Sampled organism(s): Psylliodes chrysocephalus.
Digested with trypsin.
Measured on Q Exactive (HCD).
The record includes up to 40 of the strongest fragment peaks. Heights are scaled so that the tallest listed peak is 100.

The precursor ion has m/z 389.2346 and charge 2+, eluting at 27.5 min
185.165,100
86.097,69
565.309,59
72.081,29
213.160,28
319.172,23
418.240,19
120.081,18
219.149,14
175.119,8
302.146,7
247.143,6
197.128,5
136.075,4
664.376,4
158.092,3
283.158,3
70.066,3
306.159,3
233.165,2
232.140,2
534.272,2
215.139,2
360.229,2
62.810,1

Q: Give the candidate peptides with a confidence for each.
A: LVFVSGR (confident)

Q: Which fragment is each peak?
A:
y1: 175.119
y2: 232.140
y3: 319.172
y4: 418.240
y5: 565.309
y5++: 283.158
y6: 664.376
b2: 213.160
b3: 360.229
y1-NH3: 158.092
y3-NH3: 302.146
a2: 185.165
internal VF-CO: 219.149
internal VF: 247.143
Imm-V: 72.081
Imm-L/I: 86.097
Imm-F: 120.081

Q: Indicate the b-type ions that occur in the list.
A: b2 and b3.

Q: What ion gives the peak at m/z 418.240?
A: m/z 418.240 is labelled y4, which refers to the last 4 residues (VSGR), charge 1+.

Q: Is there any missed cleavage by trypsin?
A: No missed cleavages.